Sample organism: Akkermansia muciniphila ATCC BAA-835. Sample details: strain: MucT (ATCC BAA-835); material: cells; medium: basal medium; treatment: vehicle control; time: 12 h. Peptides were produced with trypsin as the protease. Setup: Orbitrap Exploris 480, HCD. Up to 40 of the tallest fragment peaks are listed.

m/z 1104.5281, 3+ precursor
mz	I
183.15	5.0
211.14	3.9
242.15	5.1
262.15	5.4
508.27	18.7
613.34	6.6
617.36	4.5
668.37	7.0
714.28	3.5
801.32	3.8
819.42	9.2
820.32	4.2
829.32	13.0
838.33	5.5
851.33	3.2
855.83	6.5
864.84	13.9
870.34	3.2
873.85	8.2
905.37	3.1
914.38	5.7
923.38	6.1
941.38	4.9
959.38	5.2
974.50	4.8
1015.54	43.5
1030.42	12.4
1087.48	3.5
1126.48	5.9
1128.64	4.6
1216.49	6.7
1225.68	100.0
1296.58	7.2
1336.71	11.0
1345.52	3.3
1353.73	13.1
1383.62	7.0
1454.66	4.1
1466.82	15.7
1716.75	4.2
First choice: MNHETTSSAAGEEDGGTAVLQPLPVSDELISR
Reliability: very strong, 99%
Calculated mass: 3310.5623 Da | Error: +0.0 ppm | Explained intensity: 85% | Bond coverage: 15 of 31 | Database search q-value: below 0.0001 | Source protein: Uncharacterized protein (Amuc_1843, B2UN49) | Position in protein: 1-32 | Measured neutral mass: 3310.562 Da
Interpreted peaks: y11 (1225.68); y9 (1015.54); y9++ (508.27); y13 (1466.82); b18-H2O++ (864.84); y12 (1353.73); b17-H2O++ (829.32); b10 (1030.42); y12-NH3 (1336.71); y7 (819.42); b18++ (873.85); y12-H2O++ (668.37); b12 (1216.49); y11++ (613.34); b19++ (923.38); b19-H2O++ (914.38); b17++ (838.33); y2 (262.15); b9 (959.38); LQ internal (242.15); PL-CO internal (183.15); b9-H2O (941.38); y5 (617.36); PL internal (211.14); b7 (801.32); b6 (714.28); b13 (1345.52); b8-H2O (870.34)